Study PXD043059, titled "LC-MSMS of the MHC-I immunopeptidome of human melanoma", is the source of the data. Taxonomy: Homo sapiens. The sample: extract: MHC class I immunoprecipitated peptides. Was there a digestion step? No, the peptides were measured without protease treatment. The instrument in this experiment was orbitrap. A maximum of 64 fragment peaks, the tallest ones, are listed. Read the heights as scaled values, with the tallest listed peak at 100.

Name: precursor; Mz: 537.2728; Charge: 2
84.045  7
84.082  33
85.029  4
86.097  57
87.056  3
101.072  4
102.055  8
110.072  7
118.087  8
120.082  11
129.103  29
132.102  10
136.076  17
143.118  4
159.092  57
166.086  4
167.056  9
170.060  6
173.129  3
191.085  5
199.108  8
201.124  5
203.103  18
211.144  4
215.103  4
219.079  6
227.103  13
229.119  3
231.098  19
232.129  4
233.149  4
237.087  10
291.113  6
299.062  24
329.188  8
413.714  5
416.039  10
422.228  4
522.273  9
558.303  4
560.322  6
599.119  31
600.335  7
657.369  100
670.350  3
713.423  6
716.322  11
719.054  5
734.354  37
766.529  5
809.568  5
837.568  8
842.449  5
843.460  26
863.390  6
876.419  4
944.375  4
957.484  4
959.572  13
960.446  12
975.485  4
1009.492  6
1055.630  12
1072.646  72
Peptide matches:
1. TEWPGRTQV | 0.98
Mods: none
Calculated monoisotopic mass: 1072.5302 Da
Precursor mass error: +0.8 ppm
Matched intensity: 29%
Bond coverage: 4 of 8
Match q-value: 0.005
Fragment annotation:
E-H2O immonium	84.045
Q immonium	101.072
E immonium	102.055
y(1)	118.087
W immonium	159.092
a(2)	203.103
y(2)-NH3	229.119
b(2)	231.098
y(6) 2+	329.188
y(7)-NH3 2+	413.714
y(7) 2+	422.228
y(5)	560.322
y(6)	657.369